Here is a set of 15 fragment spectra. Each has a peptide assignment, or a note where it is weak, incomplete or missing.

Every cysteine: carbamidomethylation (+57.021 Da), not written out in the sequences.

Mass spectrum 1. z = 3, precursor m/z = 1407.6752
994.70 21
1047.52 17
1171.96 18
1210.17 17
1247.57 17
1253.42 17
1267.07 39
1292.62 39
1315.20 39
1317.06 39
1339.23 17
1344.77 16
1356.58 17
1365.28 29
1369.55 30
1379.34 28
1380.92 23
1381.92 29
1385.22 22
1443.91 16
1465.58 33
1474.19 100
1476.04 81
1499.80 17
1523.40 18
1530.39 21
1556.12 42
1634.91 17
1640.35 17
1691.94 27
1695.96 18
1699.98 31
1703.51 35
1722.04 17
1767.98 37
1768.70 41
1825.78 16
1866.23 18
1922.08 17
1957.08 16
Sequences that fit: unidentified
Observed mass: 4220.004 Da

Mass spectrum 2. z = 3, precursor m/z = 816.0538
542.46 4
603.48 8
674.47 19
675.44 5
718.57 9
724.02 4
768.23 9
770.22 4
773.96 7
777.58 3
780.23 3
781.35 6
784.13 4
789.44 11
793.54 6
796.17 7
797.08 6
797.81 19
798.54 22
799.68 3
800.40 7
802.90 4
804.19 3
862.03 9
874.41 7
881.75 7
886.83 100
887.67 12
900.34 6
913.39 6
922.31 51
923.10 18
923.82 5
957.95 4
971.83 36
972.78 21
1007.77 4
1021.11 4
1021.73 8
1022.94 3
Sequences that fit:
1. FEQVVAPPPDASQETDKNTEDK at M+1 (60%)
2. something else (40%)
Observed mass: 2445.140 Da (M+1 peak)
Fragment matches:
789.44: y14^2
886.83: y16^2
922.31: y17^2
971.83: y18^2
1021.11: y19^2
674.47: b6 or y12-18^2

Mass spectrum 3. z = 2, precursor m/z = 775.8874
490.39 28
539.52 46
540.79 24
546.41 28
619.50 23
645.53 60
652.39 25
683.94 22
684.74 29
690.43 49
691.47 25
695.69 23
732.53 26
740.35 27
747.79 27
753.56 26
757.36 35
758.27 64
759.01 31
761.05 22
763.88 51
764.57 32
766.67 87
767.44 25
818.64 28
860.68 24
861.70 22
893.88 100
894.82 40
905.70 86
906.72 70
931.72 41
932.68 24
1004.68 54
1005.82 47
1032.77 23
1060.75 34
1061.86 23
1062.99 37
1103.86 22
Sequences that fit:
1. FVAEVVSQAEWER at M+1 (99%)
Explained intensity: 46%; Observed mass: 1549.760 Da (M+1 peak)
Fragment matches:
490.39: y3
619.50: y4
690.43: y5
818.64: y6
905.70: y7
1004.68: y8
1103.86: y9
652.39: y11^2
546.41: b5
645.53: b6
732.53: b7
860.68: b8
931.72: b9
1060.75: b10
766.67: prec-18^2
691.47: y5 M+1
932.68: b9 M+1
1061.86: b10 M+1

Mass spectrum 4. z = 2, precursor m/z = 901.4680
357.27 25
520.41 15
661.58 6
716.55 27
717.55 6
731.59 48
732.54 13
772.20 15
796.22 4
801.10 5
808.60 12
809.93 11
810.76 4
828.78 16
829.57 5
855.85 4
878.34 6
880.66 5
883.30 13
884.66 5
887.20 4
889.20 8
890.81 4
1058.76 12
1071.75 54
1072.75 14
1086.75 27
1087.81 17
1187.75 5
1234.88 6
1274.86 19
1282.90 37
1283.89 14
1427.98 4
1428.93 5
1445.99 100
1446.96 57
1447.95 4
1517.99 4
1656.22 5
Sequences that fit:
1. HFGLLYPNGSPVYPLQ (99%)
Explained intensity: 81%; Observed mass: 1800.921 Da
Fragment matches:
357.27: y3
520.41: y4
716.55: y6
1071.75: y10
1234.88: y11
1517.99: y14
731.59: b6
1086.75: b10
1282.90: b12
1445.99: b13
772.20: b14^2
1656.22: b15
1427.98: b13-18
1428.93: b13-17
1058.76: a10
828.78: b7 or b15^2
717.55: y6 M+1
732.54: b6 M+1
1072.75: y10 M+1
1087.81: b10 M+1
1283.89: b12 M+1
1446.96: b13 M+1

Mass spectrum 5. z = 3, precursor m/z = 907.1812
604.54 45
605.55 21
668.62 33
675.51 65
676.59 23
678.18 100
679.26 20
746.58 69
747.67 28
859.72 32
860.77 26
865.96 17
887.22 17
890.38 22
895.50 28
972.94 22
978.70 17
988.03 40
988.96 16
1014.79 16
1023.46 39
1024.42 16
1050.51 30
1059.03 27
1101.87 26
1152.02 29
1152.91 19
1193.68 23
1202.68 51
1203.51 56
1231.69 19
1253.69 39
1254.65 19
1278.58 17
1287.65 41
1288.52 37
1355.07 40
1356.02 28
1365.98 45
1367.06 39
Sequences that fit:
1. TITPDILKPDVTAPGVEILAAWTGLK (90%)
Explained intensity: 62%; Observed mass: 2718.522 Da
Fragment matches:
604.54: y5
675.51: y6
746.58: y7
859.72: y8
1101.87: y10
1355.07: y13
678.18: y13^2
1253.69: y24^2
1365.98: b13
988.03: b19^2
1023.46: b20^2
1059.03: b21^2
1152.02: b22^2
1287.65: b25^2
978.70: b19-18^2
1278.58: b25-18^2
605.55: y5 M+1
676.59: y6 M+1
747.67: y7 M+1
1356.02: y13 M+1
1367.06: b13 M+1

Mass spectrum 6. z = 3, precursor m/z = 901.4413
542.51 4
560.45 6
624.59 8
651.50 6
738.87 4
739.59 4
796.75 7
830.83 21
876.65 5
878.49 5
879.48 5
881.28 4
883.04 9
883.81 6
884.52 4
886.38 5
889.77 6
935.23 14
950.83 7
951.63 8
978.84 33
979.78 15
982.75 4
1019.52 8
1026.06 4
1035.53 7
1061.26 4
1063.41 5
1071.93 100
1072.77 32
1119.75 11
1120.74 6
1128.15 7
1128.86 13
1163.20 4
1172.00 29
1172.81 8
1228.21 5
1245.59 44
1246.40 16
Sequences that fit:
1. VLFSIWSNYDTQKPEEIPEDYK at M+1 (45%)
2. VLFSIWSN[Deamidated]YDTQKPEEIPEDYK (25%)
3. VLFSIWSNYDTQ[Deamidated]KPEEIPEDYK (20%)
Deamidation and a 13C precursor both add about 1 Da.
Observed mass: 2701.302 Da (M+1 peak)
Fragment matches under the best match:
651.50: y5
1119.75: y9
624.59: y10^2
796.75: y13^2
935.23: y15^2
978.84: y16^2
1071.93: y17^2
1128.15: y18^2
1172.00: y19^2
830.83: y20^3
876.65: y7-17
542.51: b5-18
1120.74: y9 M+1

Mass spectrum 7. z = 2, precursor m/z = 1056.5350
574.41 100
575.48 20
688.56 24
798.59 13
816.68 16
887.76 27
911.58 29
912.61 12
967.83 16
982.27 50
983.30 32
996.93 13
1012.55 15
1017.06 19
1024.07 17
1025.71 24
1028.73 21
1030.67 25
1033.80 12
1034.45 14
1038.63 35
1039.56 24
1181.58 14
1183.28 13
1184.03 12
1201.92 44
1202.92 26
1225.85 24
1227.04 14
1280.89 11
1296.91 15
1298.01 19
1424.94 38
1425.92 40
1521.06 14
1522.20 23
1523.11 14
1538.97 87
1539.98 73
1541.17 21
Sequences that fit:
1. TDPDAANLINSLAQNPPTFL (90%)
Explained intensity: 59%; Observed mass: 2111.055 Da
Fragment matches:
574.41: y5
688.56: y6
816.68: y7
887.76: y8
1201.92: y11
798.59: b8
911.58: b9
1025.71: b10
1225.85: b12
1424.94: b14
1538.97: b15
1296.91: b13 or y12-18
575.48: y5 M+1
912.61: b9 M+1
1202.92: y11 M+1
1227.04: b12 M+1
1425.92: b14 M+1
1539.98: b15 M+1

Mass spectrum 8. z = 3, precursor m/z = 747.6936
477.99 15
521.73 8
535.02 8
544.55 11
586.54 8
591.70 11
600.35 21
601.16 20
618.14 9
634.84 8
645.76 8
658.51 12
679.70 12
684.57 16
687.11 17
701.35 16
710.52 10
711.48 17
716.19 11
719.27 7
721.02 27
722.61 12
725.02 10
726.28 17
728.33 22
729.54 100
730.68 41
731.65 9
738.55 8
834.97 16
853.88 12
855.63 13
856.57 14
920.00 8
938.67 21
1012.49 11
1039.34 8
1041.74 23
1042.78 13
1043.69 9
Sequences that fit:
1. TDDQIRQDNISVM[Oxidation]YNNVAK at M+1 (55%)
2. something else (45%)
Observed mass: 2240.059 Da (M+1 peak)
Fragment matches:
855.63: y7
1041.74: y9
521.73: y9^2
729.54: b6
600.35: b10^2
711.48: b6-18
535.02: b9-18^2
477.99: y8^2 or b8-18^2
730.68: b6 M+1
1042.78: y9 M+1

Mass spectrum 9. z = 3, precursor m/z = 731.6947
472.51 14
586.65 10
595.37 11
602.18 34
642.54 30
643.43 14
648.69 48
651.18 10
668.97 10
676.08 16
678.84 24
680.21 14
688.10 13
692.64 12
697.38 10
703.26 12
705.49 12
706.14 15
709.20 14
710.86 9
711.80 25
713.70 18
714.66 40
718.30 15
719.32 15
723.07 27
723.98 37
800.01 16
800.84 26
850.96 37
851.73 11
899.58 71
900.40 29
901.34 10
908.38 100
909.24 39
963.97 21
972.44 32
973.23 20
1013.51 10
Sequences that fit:
1. SYQDTGDAWASARPTIVAGAR (25%)
2. something else (75%)
Observed mass: 2192.062 Da
Fragment matches:
678.84: y13^2
800.01: y16^2
908.38: y18^2
972.44: y19^2
648.69: y19^3
595.37: b5

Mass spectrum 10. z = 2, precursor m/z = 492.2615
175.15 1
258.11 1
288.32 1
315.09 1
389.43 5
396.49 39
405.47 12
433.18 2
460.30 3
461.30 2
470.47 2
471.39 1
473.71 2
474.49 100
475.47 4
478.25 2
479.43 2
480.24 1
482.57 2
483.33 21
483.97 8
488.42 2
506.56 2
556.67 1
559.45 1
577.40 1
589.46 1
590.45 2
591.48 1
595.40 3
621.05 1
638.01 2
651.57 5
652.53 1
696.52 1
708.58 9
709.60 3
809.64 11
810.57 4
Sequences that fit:
1. SSTGYVTLR (99%)
Explained intensity: 44%; Observed mass: 982.508 Da
Fragment matches:
389.43: y3
488.42: y4
651.57: y5
708.58: y6
809.64: y7
405.47: y7^2
595.40: b6
696.52: b7
396.49: y7-18^2
478.25: b5-18
483.33: prec-18^2
652.53: y5 M+1
709.60: y6 M+1
810.57: y7 M+1

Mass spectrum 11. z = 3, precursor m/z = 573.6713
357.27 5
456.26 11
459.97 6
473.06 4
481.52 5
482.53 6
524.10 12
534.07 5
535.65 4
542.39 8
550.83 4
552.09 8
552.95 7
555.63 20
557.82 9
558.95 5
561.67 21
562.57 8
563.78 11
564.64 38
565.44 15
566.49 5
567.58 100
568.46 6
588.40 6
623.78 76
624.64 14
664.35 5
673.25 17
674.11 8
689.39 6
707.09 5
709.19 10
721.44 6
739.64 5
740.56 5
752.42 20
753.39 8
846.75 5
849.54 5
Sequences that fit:
1. QSSAVAQGLHGIPVLLK at M+1 (30%)
2. something else (70%)
Observed mass: 1717.992 Da (M+1 peak)
Fragment matches:
739.64: y7
524.10: y10^2
752.42: y15^2
456.26: b5-17
623.78: b13^2 or y12^2
673.25: y13^2 or b14^2
567.58: prec-18^3

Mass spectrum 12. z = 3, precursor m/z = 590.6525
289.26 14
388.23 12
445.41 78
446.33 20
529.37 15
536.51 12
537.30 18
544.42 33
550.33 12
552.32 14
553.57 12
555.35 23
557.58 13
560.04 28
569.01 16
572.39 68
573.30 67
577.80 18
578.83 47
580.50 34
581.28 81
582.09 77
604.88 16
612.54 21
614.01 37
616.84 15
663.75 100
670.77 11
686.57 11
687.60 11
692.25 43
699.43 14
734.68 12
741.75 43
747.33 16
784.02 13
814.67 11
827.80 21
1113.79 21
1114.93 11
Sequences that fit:
1. AAATGEEALIDALVGVGGR (90%)
Explained intensity: 38%; Observed mass: 1768.936 Da
Fragment matches:
289.26: y3
388.23: y4
445.41: y5
544.42: y6
1113.79: b12
557.58: b12^2
614.01: b13^2
663.75: b14^2
692.25: b15^2
741.75: b16^2
814.67: y17^2 or b9
446.33: y5 M+1
1114.93: b12 M+1

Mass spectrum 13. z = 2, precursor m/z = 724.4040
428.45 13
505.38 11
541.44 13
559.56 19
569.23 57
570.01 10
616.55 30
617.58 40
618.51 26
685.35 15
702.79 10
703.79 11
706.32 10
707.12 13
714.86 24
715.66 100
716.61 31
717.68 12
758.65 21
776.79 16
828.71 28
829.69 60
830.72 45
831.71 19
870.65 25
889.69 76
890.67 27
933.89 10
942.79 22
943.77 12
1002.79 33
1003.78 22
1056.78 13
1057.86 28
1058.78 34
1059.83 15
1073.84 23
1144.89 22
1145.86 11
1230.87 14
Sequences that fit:
1. LW[Trp->Kynurenin]AAIMDAQLLAK (85%)
2. something else (15%)
Explained intensity: 40%; Observed mass: 1446.793 Da
Fragment matches:
758.65: y7
889.69: y8
1002.79: y9
1073.84: y10
1144.89: y11
559.56: b5
1230.87: b11
1056.78: y10-17
428.45: b4-18
541.44: b5-18
715.66: prec-18^2
890.67: y8 M+1
1003.78: y9 M+1
1145.86: y11 M+1

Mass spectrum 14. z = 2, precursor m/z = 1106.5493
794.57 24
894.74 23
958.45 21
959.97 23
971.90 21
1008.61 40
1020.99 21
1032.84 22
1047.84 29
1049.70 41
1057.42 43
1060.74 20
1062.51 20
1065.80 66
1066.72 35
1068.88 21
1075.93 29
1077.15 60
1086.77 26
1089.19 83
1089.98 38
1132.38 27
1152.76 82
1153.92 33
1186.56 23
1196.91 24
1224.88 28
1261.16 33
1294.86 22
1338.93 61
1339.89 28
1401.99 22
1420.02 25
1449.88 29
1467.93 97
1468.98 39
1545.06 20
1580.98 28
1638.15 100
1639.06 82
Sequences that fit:
1. SINFIGLEDASGNTAANSLW[Trp->Kynurenin]K (35%)
2. something else (65%)
Observed mass: 2211.084 Da
Fragment matches:
894.74: y8
1008.61: y9
1065.80: y10
1152.76: y11
1338.93: y13
1467.93: y14
1580.98: y15
1638.15: y16
1060.74: b10
1420.02: b14
1047.84: y10-18
1449.88: y14-18
971.90: b9-18
1401.99: b14-18
1545.06: b16-17
1066.72: y10 M+1
1153.92: y11 M+1
1339.89: y13 M+1
1468.98: y14 M+1
1639.06: y16 M+1

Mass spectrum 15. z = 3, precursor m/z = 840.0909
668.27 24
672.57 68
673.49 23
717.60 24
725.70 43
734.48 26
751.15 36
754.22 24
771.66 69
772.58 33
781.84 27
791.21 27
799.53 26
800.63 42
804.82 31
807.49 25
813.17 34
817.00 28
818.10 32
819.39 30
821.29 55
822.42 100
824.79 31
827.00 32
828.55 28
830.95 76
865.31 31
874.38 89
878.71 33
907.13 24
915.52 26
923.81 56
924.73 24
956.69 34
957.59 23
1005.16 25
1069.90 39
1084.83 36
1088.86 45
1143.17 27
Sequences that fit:
1. ETLIGLKDETAYVQNAVYQM[Oxidation]SK at M+1 (40%)
2. something else (60%)
Observed mass: 2517.251 Da (M+1 peak)
Fragment matches:
672.57: y5
771.66: y6
956.69: y8
1084.83: y9
824.79: y14^2
725.70: y19^3
668.27: b12^2
717.60: b13^2
781.84: b14^2
874.38: b16^2
923.81: b17^2
1005.16: b18^2
673.49: y5 M+1
772.58: y6 M+1
957.59: y8 M+1

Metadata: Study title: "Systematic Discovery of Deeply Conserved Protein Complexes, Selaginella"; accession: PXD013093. Organism of origin: Selaginella moellendorffii. Cleaved with trypsin. Analysis was carried out on Orbitrap Fusion Lumos. Fragments were measured at unit resolution, so match them within 0.5 m/z.